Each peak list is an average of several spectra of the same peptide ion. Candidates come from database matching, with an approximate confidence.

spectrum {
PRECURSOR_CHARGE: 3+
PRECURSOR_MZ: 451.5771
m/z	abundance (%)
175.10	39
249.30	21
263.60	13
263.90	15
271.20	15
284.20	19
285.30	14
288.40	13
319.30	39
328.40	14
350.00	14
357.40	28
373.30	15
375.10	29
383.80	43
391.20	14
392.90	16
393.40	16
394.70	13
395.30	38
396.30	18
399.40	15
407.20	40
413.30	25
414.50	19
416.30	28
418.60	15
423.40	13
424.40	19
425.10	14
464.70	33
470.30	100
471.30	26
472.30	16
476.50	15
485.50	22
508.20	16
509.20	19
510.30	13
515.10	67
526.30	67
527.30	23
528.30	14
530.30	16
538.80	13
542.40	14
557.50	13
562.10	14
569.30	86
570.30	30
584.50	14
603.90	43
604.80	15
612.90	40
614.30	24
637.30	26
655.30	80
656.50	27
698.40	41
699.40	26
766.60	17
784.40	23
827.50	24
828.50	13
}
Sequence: LRAEVEELEHK - 99%
Modified residues: none
Molecular formula: C58H97N17O20
Share of listed intensity explained: 40%
Protein: ATP-dependent RNA helicase HrpA (hrpA, P43329)
Assignments: 284.20 (y2), 328.40 (y5++), 350.00 (b6++), 392.90 (y6++), 413.30 (y3), 470.30 (b4), 471.30 (b4 iso1), 526.30 (y4), 527.30 (y4 iso1), 542.40 (y9++), 569.30 (b5), 570.30 (b5 iso1), 603.90 (b10++), 655.30 (y5), 698.40 (b6), 784.40 (y6), 827.50 (b7), 828.50 (b7 iso1)

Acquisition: Organism of origin: Escherichia coli. Fragmented by CID. Fragments were measured at unit resolution, so match them within 0.5 m/z.